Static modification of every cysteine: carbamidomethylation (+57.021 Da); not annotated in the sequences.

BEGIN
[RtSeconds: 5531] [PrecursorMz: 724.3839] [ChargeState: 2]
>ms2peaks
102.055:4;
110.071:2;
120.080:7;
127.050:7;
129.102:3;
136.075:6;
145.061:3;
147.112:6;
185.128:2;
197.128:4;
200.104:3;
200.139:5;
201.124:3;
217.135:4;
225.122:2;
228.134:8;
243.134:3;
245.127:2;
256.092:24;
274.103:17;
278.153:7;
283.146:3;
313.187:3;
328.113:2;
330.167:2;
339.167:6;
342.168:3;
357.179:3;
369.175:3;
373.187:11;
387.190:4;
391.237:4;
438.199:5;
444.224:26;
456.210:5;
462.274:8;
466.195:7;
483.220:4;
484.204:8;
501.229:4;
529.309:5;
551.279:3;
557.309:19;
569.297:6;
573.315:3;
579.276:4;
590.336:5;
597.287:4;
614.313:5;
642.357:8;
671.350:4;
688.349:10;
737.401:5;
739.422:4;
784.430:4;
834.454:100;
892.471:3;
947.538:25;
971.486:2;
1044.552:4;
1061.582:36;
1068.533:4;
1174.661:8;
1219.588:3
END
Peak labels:
102.055  imm. E
120.080  imm. F
127.050  b2-H2O
129.102  y1-H2O
145.061  b2
147.112  y1
185.128  int. AI
200.104  int. QA
200.139  int. LN-CO
217.135  int. PF-CO
225.122  int. EL-H2O
228.134  int. LN
243.134  int. EL
245.127  int. PF
256.092  b3-H2O
274.103  b3
278.153  y2
313.187  int. QAI
330.167  int. SEL
339.167  int. ELN-H2O
357.179  int. ELN
369.175  b4-H2O
373.187  int. PFQ
387.190  b4
391.237  y3
444.224  int. PFQA
462.274  y4
483.220  b5-H2O
484.204  b5-NH3
501.229  b5
557.309  int. PFQAI
590.336  y5
597.287  b6-NH3
614.313  b6
688.349  int. PFQAIM
737.401  y6
834.454  y7
947.538  y8
1044.552  y9-NH3
1061.582  y9
1174.661  y10
Match: GSELNLPFQAIMK
Confidence in the match: 0.99
Mods: none; Molecular formula: C65H106N16O19S; Matched intensity: 82%; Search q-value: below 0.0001; Source protein: Pre-mRNA processing splicing factor PRP8 (PRP8, A0A125YYU2); Measured neutral mass: 1446.753 Da

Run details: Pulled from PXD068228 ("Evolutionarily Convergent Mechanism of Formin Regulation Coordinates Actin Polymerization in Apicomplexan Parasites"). The origin of the sample is Toxoplasma gondii ME49. The study asks how formin 1 (FRM1) in Toxoplasma gondii is positioned at the parasite apex and regulated during the switch from intracellular replication to motility. Proteins bound to beads, likely co-purifying with FRM1, were identified by mass spectrometry; this revealed a complex with a protein methyltransferase. Sample details: strain: ME49; extract: in-gel tryptic digest. The digest was prepared with trypsin. For these measurements the instrument was Orbitrap Eclipse.